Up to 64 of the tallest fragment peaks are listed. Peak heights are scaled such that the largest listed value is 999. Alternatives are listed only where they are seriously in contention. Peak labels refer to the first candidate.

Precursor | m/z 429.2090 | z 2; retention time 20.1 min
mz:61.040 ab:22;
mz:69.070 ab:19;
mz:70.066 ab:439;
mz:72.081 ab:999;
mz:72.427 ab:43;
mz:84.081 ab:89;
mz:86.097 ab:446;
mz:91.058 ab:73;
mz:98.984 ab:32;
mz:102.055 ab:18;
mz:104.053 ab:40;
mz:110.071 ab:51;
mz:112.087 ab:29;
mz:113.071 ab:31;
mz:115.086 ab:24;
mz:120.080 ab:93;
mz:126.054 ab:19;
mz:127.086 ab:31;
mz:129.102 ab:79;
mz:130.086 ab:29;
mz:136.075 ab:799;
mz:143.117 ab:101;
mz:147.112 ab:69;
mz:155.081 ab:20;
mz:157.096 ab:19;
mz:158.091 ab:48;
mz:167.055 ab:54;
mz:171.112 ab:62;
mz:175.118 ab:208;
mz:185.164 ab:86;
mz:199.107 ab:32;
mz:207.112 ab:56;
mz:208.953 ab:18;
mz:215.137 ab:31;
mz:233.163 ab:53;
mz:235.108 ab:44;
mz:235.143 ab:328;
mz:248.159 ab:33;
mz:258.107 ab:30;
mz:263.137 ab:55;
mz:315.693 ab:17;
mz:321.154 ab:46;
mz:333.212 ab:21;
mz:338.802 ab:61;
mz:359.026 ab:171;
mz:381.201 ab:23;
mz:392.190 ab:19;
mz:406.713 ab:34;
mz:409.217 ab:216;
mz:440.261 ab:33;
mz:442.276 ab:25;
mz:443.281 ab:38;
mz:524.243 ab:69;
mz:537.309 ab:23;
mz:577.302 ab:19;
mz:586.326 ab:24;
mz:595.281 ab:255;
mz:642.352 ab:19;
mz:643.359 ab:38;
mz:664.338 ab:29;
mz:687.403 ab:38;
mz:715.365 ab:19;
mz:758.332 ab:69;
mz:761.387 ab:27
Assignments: y1 at 175.118 | y3 at 409.217 | y4 at 524.243 | y5 at 595.281 | b2 at 263.137 | y1-17 at 158.091 | y2-17 at 321.154 | y3-17 at 392.190 | a2 at 235.143 | int YA-28 at 207.112 | int YA at 235.108 | int ADA at 258.107 | imm(V) at 72.081 | imm(R-17) at 112.087 | imm(Y) at 136.075
Putative peptide: VYADAYR 99%
Precursor error: -5.2 ppm
Intensity explained: 53%
Bonds covered: 4 of 6
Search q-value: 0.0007
Taxon: Nitrospira moscoviensis
Neutral mass: 856.403 Da
Order taken from the database: V1-Y2, A5-Y6

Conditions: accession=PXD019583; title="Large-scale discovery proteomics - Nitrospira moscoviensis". Source organism: Nitrospira moscoviensis. The sample: run type: fraction series; strain: M-1; genome: NZ_CP011801.1; material: cells; medium: NOB mineral salts medium with nitrite; setting: membrane bioreactor, steady state; extract: soluble protein fraction, high pH reversed-phase fractionated; fraction: high pH fraction 3. The protease here was trypsin. The instrument used was Q Exactive.